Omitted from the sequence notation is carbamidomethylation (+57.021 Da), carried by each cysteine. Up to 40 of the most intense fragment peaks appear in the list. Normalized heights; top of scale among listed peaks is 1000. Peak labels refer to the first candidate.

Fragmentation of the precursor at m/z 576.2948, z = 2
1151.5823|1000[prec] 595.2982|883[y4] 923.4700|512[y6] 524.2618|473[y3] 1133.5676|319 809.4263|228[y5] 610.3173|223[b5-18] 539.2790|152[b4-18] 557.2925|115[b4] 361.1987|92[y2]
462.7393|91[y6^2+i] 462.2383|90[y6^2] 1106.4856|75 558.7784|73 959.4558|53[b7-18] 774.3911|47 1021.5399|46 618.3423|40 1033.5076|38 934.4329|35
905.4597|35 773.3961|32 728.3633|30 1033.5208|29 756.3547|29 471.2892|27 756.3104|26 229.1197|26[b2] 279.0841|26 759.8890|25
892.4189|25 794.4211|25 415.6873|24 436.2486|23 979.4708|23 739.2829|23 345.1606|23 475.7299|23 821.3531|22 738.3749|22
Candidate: EVNK[hydroxyisobutyryl]AYWR
Match probability: 90%
Close rivals: none
Formula: C53H78N14O15 | Monoisotopic mass: 1150.5771 Da | Bonds covered: 5 of 7 | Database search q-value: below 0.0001 | Taxon: Mus musculus | Observed mass: 1150.575 Da

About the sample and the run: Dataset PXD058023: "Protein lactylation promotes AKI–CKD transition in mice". Organism(s): Mus musculus. Experimental condition: material: kidney. The digestion used trypsin. These spectra were measured on timsTOF Pro. Where isotope peaks gave a fragment's charge, it was converted to its singly charged m/z.